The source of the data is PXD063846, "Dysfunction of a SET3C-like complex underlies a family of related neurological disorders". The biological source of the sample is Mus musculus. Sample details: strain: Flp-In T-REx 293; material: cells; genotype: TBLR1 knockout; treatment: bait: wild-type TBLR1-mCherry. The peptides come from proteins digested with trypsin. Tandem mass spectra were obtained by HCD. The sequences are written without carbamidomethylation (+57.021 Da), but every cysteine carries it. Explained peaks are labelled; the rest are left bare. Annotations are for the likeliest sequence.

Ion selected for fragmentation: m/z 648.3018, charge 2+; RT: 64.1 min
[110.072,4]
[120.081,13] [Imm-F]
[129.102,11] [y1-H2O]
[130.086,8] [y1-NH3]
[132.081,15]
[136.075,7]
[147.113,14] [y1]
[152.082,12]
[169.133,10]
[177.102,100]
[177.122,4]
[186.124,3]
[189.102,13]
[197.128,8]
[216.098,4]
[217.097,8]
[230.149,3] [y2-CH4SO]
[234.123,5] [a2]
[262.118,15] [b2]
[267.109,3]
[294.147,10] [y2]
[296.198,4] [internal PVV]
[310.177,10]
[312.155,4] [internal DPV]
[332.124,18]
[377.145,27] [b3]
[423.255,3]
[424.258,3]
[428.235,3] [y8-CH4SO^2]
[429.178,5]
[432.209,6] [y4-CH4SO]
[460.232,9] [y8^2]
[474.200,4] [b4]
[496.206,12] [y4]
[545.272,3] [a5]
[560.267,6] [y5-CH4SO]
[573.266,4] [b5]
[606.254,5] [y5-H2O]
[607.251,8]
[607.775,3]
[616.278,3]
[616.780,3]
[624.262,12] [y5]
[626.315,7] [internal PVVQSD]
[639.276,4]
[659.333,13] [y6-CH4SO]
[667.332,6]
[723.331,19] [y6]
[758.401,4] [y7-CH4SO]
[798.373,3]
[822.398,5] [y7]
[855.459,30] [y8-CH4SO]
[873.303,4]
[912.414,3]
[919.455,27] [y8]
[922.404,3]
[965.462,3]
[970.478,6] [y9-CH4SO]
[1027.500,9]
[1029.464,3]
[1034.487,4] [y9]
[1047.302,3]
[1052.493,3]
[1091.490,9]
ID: FNDPVVQSDM[Oxidation]K 0.99
Mods: oxidation on M10 | Molecular formula: C55H86N14O20S | Matched intensity: 50% | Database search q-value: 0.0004 | Neutral mass: 1294.589 Da | Residues whose order the peaks leave open: F1-N2, S8-D9